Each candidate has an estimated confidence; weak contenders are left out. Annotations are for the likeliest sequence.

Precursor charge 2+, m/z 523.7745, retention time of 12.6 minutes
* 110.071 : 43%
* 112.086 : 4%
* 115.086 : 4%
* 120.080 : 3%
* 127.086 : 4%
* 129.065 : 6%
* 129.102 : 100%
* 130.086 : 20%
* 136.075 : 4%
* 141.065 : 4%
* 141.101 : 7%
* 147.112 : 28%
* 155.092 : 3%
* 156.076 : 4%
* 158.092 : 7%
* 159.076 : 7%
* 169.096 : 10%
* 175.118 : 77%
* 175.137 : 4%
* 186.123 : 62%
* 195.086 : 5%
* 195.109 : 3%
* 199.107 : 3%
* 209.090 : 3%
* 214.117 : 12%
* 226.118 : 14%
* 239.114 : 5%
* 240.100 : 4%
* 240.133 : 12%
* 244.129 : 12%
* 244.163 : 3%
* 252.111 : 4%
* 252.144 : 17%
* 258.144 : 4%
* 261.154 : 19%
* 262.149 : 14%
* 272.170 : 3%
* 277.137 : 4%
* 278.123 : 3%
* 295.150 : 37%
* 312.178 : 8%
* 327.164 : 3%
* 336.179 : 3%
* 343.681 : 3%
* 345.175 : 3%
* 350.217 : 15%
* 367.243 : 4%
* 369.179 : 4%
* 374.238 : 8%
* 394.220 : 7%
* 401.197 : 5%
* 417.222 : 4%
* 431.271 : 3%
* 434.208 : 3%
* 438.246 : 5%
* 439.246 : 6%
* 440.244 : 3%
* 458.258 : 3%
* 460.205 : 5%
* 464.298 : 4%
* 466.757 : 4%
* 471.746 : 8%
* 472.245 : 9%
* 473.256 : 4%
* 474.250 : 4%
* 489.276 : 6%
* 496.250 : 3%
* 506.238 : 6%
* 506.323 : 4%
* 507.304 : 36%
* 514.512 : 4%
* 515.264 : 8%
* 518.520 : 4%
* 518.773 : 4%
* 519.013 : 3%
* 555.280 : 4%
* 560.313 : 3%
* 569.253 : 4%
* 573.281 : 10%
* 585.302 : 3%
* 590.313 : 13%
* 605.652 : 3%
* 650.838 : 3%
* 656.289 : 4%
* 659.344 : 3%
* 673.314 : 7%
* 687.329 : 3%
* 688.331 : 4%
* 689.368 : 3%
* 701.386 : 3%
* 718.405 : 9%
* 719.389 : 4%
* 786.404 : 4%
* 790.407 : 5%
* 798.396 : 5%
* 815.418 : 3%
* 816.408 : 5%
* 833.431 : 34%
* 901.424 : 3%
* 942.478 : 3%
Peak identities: y1-18 at 129.102, y1-17 at 130.086, y1 at 147.112, a2 at 186.123, b2 at 214.117, y2-17 at 244.129, y2 at 261.154, internal-DKT-18 at 327.164, internal-DKT at 345.175, y3 at 374.238, y7^2 at 417.222, internal-KTDI at 458.258, internal-DKTD at 460.205, y8^2 at 466.757, y4-17 at 472.245, parent-17^2 at 515.264, y5-17 at 573.281, y5 at 590.313, b6-17 at 656.289, b6 at 673.314, y6-17 at 701.386, y6 at 718.405, b7 at 786.404, y7-18 at 815.418, y7-17 at 816.408, y7 at 833.431
Top hit: NVDKTDINK
Confidence: high, 99%
Competing matches: n/a
Elemental formula: C43H75N13O17
Calculated mass: 1045.5404 Da
Explained intensity: 42%
Backbone bonds with an ion: 7 of 8
Observed mass: 1045.534 Da
Order not shown by the fragments: T5-D6

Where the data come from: Peptides were produced with trypsin as the protease. Setup: Orbitrap Exploris 480, HCD.